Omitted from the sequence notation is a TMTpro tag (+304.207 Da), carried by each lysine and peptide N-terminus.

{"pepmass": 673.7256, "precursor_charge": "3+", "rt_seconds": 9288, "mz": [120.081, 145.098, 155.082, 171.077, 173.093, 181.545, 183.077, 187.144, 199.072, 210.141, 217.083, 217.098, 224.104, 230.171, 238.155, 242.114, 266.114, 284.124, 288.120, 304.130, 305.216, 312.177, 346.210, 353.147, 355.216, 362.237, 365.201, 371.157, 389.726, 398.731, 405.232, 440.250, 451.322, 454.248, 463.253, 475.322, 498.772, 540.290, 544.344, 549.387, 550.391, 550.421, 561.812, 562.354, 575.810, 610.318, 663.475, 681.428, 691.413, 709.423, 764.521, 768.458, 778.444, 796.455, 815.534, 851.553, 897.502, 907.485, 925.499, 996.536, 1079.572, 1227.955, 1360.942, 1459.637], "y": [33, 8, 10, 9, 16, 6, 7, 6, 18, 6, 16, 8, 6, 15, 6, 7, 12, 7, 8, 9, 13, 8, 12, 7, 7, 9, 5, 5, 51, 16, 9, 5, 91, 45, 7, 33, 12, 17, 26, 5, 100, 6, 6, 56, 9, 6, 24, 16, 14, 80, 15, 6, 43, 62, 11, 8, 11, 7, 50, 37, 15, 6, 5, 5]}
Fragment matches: 451.322 (y1 +K), 550.391 (y2 +V), 663.475 (y3 +L), 764.521 (y4 +T), 851.553 (y5 +S), 362.237 (b1 +G), 475.322 (b2 +L), 562.354 (b3 +S), 709.423 (b4 +F), 796.455 (b5 +S), 925.499 (b6 +E), 996.536 (b7 +A), 544.344 (b3-18), 691.413 (b4-18), 778.444 (b5-18), 907.485 (b6-18), 1079.572 (b8-18), 681.428 (a4), 768.458 (a5), 897.502 (a6), 145.098 (internal AT-28), 155.082 (internal AT-18), 173.093 (internal AT), 199.072 (internal SE-18), 217.083 (internal SE), 288.120 (internal SEA), 120.081 (immonium F), 305.216 (intact tag)
Sequence: GLSFSEATASTLVK
How sure: 99%
Mods: only the fixed ones | Formula: C78[13C]14H153N17[15N]4O28 | Calculated monoisotopic mass: 2018.1545 Da | Intensity explained: 69% | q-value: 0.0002 | Measured neutral mass: 2018.155 Da | Order not shown by the fragments: T8-A9

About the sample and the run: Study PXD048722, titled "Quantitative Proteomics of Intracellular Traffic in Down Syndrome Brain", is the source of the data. Species sampled: Mus musculus. Conditions of this sample: strain: Ts65Dn x B6C3F1 offspring; material: cerebral cortex synaptic fraction; extract: Triton-insoluble synaptic fraction. Protease: trypsin. The measurements were made on Orbitrap Fusion.